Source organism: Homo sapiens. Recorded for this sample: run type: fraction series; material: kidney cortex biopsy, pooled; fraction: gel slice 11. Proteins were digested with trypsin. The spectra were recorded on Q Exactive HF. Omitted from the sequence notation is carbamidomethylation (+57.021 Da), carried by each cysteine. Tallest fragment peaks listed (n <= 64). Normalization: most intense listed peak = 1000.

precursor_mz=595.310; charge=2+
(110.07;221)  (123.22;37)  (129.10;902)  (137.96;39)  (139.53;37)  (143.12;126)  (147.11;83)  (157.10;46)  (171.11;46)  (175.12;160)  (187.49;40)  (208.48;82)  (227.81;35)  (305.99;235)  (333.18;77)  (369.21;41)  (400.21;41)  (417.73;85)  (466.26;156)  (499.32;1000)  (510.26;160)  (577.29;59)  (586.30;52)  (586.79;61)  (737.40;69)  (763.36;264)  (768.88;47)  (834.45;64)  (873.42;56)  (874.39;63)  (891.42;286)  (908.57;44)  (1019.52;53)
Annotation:
175.12	y(1) +R
577.29	y(5)
763.36	y(7) +GE
891.42	y(8) +Q
1019.52	y(9) +K
510.26	y(9)(2+)
171.11	b(2) +AV
874.39	y(8)-NH3
143.12	a(2)
586.79	precursor-NH3(2+)
Likeliest peptide: AVKQGESEVSR - firm
Chemical formula: C48H84N16O19; Monoisotopic mass: 1188.6099 Da; Intensity explained: 27%; Bonds covered: 5 of 10; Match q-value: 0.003; From protein: Cytoskeleton-associated protein 4 (CKAP4, Q07065); Protein positions: 189-199; Species: Homo sapiens; Observed mass: 1188.605 Da; Order taken from the database: A1-V2, G5-E6, S7-S10